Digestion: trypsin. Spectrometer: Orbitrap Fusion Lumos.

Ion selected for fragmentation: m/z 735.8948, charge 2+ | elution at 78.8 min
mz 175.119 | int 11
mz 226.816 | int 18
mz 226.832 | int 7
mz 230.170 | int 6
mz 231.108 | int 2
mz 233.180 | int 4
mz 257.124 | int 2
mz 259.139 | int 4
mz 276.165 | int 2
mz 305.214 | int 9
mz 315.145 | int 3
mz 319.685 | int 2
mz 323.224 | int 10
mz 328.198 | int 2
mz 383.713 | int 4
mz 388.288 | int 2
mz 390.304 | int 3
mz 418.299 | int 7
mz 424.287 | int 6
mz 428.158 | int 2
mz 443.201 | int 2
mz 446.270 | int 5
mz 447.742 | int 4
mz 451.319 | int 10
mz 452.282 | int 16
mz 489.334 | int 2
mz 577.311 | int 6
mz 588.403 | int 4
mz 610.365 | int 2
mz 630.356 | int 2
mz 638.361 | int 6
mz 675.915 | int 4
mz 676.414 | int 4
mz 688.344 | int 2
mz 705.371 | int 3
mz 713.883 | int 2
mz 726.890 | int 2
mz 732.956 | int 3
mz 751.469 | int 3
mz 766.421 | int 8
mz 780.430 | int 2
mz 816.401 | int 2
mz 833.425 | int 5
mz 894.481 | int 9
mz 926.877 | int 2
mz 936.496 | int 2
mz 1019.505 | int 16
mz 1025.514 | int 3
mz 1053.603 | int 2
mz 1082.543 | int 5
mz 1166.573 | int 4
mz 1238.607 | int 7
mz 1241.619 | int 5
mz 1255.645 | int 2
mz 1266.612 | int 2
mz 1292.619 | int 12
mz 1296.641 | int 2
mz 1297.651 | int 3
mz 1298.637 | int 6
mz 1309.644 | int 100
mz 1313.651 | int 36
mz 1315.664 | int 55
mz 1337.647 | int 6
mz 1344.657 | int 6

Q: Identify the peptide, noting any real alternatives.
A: [TMTpro]-FWQQMGLTR (0.99)

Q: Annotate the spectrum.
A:
175.119,y1
259.139,y2-NH3
276.165,y2
305.214,whole tag
424.287,a1
443.201,int. WQQ
446.270,y4
452.282,b1
577.311,y5
610.365,a2
638.361,b2
688.344,y6-NH3
705.371,y6
726.890,prec-H2O²⁺
766.421,b3
816.401,y7-NH3
833.425,y7
894.481,b4
1019.505,y8
1025.514,b5
1082.543,b6